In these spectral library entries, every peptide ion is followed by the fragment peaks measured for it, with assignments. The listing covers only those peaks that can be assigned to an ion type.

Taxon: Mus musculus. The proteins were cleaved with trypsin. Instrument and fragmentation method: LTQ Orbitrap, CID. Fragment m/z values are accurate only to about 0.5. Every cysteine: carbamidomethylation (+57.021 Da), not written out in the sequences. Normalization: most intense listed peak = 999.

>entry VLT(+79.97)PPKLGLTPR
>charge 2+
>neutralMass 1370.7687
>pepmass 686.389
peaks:
637.43 = 999 p-98^2, 489.89 = 956 y_9^2, 531.53 = 487 y_10-98^2, 677.19 = 416 p-18^2, 978.52 = 386 y_9, 979.60 = 130 y_9+i, 394.20 = 50 b_3, 656.44 = 48 y_6, 543.37 = 45 y_5, 373.35 = 36 y_3,
296.11 = 34 b_3-98, 731.53 = 32 b_7-98, 881.60 = 22 y_8, 588.35 = 22 b_5, 618.46 = 20 b_6-98
END
Match confidence: 98%